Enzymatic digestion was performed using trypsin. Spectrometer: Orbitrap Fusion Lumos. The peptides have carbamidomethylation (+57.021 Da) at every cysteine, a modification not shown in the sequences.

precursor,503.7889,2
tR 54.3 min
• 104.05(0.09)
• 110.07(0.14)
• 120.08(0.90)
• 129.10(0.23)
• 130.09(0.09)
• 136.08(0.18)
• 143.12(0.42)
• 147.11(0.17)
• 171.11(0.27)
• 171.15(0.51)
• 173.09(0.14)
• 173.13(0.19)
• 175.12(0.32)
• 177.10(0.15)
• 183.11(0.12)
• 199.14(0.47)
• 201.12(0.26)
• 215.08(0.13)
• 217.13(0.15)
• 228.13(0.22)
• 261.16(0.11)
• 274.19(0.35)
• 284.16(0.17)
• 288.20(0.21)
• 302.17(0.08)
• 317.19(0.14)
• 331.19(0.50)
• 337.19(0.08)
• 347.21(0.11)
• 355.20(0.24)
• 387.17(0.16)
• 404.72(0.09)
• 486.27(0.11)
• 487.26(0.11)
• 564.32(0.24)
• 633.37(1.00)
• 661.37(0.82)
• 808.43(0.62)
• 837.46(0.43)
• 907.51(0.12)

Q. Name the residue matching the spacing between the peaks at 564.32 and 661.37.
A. gap=97.05; residue=proline (P); residue mass=97.05

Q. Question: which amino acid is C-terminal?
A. That is arginine (R).

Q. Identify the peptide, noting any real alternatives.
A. VVFPFELR (99%)

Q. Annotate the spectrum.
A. imm F 120.08 | a2 171.15 | y1 175.12 | b2 199.14 | y2 288.20 | y5++ 331.19 | y6++ 404.72 | internal PFEL 487.26 | y4 564.32 | y5 661.37 | y6 808.43 | y7 907.51

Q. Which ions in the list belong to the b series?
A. b2.

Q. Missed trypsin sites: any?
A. None present.

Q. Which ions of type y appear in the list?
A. y1, y2, y4, y5, y6 and y7.